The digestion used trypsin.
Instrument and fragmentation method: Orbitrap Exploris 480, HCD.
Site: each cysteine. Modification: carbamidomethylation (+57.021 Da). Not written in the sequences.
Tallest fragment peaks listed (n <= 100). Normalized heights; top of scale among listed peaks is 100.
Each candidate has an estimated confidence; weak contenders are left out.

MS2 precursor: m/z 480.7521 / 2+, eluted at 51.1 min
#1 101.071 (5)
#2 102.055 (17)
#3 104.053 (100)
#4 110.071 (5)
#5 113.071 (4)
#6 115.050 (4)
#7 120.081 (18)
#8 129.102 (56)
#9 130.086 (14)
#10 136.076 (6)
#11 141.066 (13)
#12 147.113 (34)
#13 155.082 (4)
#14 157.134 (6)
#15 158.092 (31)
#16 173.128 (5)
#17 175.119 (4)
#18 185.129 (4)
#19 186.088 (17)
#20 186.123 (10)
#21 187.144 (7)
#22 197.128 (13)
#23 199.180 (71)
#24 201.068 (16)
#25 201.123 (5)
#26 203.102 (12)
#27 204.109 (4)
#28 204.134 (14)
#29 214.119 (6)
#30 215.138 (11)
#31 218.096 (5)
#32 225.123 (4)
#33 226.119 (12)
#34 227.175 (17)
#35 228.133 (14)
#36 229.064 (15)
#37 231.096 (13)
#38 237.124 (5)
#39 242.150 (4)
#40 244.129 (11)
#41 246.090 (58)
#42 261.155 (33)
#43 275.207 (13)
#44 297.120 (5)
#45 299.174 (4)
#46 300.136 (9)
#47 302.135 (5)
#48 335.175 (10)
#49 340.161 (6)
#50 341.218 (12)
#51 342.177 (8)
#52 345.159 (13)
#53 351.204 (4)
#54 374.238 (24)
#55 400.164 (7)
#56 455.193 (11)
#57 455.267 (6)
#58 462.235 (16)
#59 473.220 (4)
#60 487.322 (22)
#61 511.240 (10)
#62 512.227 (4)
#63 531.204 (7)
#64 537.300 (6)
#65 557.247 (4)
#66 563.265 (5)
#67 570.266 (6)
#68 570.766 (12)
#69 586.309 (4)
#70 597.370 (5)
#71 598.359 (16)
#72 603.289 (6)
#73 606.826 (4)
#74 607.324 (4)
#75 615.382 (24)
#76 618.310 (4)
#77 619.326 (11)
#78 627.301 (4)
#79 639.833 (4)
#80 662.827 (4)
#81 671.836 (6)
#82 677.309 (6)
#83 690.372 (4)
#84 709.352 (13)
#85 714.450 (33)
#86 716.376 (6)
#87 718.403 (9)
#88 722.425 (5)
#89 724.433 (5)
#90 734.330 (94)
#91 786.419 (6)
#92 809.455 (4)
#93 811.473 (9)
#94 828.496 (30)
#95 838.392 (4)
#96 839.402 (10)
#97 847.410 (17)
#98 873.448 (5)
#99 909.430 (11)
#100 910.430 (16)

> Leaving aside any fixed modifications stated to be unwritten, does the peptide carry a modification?
No modifications to list.

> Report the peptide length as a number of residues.
Length: 10 residues.

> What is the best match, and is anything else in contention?
IIGGGPMMGK (firm, 99%)

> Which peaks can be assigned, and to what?
104.053 -> imm. M | 129.102 -> y1-H2O | 130.086 -> y1-NH3 | 147.113 -> y1 | 186.123 -> y2-H2O | 199.180 -> a2 | 204.134 -> y2 | 227.175 -> b2 | 228.133 -> internal IGG | 302.135 -> y6-NH3++ | 335.175 -> y3 | 341.218 -> b4 | 563.265 -> y5 | 677.309 -> y7 | 734.330 -> y8 | 847.410 -> y9

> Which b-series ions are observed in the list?
b2 and b4.